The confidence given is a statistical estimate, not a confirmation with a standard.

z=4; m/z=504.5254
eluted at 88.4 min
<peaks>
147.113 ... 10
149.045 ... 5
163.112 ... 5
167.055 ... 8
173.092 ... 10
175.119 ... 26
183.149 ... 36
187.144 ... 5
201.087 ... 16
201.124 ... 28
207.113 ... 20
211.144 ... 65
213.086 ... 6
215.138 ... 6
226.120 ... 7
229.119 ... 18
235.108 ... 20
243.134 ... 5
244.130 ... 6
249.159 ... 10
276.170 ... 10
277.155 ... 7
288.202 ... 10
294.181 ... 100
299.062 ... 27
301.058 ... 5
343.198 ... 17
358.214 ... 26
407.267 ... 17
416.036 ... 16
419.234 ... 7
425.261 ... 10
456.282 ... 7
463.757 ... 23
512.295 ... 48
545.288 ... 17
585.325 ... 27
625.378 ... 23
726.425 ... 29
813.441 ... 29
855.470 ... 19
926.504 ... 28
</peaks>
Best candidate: DKVIELDLYAETLSHLR, 0.99
Monoisotopic mass: 2014.0735 Da
Explained intensity: 55%
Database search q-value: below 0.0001
Protein's organism: Myxococcus xanthus
Precursor neutral mass: 2014.072 Da
Order taken from the database: D1-K2, L6-D7
Labelled peaks: 512.295 = y4, 813.441 = b7, 726.425 = y6, 201.124 = int(LS), 585.325 = b5, 175.119 = y1, 625.378 = y5, 463.757 = b8^2+, 207.113 = int(YA-CO), 235.108 = int(YA), 855.470 = y7, 229.119 = int(LD), 343.198 = b3, 545.288 = b9^2+, 201.087 = int(AE), 425.261 = y3, 288.202 = y2, 173.092 = int(AE-CO), 249.159 = int(LY-CO), 226.120 = b2-H2O, 419.234 = y7-H2O^2+, 456.282 = b4, 277.155 = int(LY), 244.130 = b2, 215.138 = int(TL), 187.144 = int(TL-CO), 243.134 = int(IE)

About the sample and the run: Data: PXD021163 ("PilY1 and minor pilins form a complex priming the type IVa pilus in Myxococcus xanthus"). The specimen is from Myxococcus xanthus DK 1622. Sample conditions: strain: DK1622 derivative. Protein cleavage by trypsin. The measurements were made on Q Exactive.